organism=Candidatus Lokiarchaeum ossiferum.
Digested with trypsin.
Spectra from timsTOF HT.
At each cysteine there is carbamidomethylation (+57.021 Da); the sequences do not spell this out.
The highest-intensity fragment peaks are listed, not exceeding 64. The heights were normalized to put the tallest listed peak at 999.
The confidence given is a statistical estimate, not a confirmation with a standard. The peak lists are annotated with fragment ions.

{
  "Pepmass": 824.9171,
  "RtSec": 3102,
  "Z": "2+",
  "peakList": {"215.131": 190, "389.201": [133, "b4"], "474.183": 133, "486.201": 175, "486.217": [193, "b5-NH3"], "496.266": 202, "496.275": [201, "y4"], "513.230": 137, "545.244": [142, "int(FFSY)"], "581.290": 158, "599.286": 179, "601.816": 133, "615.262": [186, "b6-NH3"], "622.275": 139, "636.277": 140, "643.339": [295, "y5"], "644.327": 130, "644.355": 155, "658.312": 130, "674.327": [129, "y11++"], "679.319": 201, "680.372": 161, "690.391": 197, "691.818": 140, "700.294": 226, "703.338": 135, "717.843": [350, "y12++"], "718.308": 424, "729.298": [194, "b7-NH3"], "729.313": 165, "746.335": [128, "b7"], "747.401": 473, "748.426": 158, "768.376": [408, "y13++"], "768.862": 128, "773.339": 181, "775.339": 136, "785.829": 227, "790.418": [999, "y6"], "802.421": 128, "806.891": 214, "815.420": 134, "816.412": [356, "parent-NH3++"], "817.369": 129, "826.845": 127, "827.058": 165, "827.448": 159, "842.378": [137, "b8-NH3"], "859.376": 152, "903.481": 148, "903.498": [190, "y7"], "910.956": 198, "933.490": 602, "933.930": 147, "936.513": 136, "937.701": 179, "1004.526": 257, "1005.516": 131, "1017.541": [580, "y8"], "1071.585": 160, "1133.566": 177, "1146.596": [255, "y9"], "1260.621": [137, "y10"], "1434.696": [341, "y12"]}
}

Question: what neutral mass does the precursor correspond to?
Evaluating 2 × (m/z − 1.00728) gives 1647.820 Da.

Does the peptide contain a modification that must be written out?
The answer is no.

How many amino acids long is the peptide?
14 amino acid residues.

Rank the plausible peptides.
* ITSSNENLFFSYVK - 99%

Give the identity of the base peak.
The ion at m/z 790.418 is y6, corresponding to the last 6 residues (FFSYVK), charge 1+.

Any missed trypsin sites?
Zero missed sites.

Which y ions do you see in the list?
y4, y5, y6, y7, y8, y9, y10, y11, y12 and y13.

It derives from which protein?
N-acetyltransferase domain-containing protein (NEF87_004942, A0ABY6I0K9), residues 6 to 19.